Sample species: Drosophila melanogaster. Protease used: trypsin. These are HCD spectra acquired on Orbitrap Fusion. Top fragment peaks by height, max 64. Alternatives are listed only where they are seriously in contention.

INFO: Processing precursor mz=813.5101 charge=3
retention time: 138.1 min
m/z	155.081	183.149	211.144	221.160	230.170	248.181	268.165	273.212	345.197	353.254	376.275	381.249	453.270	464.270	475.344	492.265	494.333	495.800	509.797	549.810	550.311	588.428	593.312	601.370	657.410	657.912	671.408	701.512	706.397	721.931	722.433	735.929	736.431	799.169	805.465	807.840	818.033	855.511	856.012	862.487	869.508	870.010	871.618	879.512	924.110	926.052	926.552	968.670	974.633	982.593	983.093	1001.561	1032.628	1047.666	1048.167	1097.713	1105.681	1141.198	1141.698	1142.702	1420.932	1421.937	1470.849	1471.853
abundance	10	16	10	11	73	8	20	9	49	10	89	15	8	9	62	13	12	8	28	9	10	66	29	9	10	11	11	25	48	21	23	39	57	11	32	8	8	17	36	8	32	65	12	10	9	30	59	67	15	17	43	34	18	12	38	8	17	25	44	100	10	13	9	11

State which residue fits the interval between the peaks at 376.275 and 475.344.
Gap of 99.069 observed, consistent with residue mass 99.068 for valine (V).

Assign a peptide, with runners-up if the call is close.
{"[TMT6plex]-DFTLVGRPILEPGLILVK[TMT6plex]": "99%"}

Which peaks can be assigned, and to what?
155.081 = int PG; 183.149 = int PI-CO; 211.144 = int PI; 230.170 = cleaved tag; 268.165 = int PGL; 345.197 = b1+; 376.275 = y1+; 381.249 = int PGLI; 453.270 = int PILE; 464.270 = a2+; 475.344 = y2+; 492.265 = b2+; 494.333 = int PGLIL; 509.797 = b7++; 549.810 = b8-NH3++; 550.311 = b8-NH3++ iso1; 588.428 = y3+; 593.312 = b3+; 671.408 = b10++; 701.512 = y4+; 706.397 = b4+; 735.929 = b11++; 736.431 = b11++ iso1; 805.465 = b5+; 807.840 = precursor-NH3+++; 862.487 = b6+; 869.508 = b14++; 870.010 = b14++ iso1; 871.618 = y6+; 926.052 = b15++; 926.552 = b15++ iso1; 968.670 = y7+; 982.593 = b16++; 1001.561 = b7-NH3+; 1047.666 = y17++; 1097.713 = y8+; 1420.932 = y11+; 1421.937 = y11+ iso1; 1470.849 = b11+; 1471.853 = b11+ iso1